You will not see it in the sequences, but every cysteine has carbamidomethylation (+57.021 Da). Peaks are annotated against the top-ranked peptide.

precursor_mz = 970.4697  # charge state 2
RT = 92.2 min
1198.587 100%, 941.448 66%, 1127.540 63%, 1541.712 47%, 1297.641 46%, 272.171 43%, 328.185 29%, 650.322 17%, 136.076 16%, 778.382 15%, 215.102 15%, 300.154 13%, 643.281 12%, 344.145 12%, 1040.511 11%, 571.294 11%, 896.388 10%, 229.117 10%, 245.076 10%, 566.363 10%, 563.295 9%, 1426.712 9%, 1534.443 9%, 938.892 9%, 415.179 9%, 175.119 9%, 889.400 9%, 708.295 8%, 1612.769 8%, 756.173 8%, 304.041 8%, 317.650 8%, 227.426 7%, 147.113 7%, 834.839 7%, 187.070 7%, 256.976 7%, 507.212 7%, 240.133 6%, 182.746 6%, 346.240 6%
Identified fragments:
175.12 y1 +R
272.17 y2 +P
563.30 y4 +YQ
650.32 y5 +S
778.38 y6 +Q
941.45 y7 +Y
1040.51 y8 +V
1127.54 y9 +S
1198.59 y10 +A
1297.64 y11 +V
1426.71 y12 +E
1541.71 y13 +D
1612.77 y14 +A
215.10 b2 +VD
328.19 b3 +L
643.28 b6 +ADE
187.07 AD internal
229.12 DL internal
245.08 DE internal
300.15 DLA internal
344.15 DEV internal
415.18 DLAD internal
136.08 imm(Y)
Best candidate: VDLADEVASVYQSYQPR
Confidence: very high, 99%
Other contenders: nothing close
Calculated mass: 1938.9323 Da
Error: -3.9 ppm
Share of listed intensity explained: 80%
Bonds covered: 14 of 16
Neutral mass: 1938.925 Da

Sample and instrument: Taxonomy: Homo sapiens. Sample details: clinical group: rheumatoid arthritis; material: CD14+ monocytes; treatment: tocilizumab; time: 4 months; method: LC-MS/MS Q Exactive. Fragmentation: HCD.